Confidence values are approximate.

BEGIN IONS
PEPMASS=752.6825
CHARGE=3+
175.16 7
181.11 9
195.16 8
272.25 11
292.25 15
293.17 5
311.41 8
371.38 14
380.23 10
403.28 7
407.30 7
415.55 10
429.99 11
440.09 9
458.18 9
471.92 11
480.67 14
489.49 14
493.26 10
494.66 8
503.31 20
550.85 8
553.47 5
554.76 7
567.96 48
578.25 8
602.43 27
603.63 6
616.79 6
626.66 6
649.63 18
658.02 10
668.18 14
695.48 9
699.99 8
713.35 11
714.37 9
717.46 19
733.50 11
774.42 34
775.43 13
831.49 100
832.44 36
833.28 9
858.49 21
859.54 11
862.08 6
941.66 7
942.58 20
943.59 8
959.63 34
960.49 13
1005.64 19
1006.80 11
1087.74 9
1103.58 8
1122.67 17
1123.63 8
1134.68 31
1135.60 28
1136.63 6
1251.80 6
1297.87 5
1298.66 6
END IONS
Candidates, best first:
#1 GHK(cm)ISDYFEYQGGNGSSPVR (70%)
Measured neutral mass: 2255.026 Da
Peak identities: 175.16: y1, 195.16: b2, 371.38: y3, 458.18: y4, 602.43: y6, 603.63: y6 isotope, 616.79: y12-18^2+, 733.50: b12-18^2+, 831.49: a7, 941.66: y10-17, 1103.58: y11-18, 1298.66: b10

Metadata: The analysed material came from Homo sapiens. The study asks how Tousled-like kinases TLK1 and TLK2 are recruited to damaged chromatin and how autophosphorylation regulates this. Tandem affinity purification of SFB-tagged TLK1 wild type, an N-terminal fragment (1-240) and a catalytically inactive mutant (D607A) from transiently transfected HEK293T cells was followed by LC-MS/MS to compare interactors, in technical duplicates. Digestion: trypsin. Instrument = Orbitrap Fusion Lumos. Expect fragment mass errors of up to 0.5 m/z.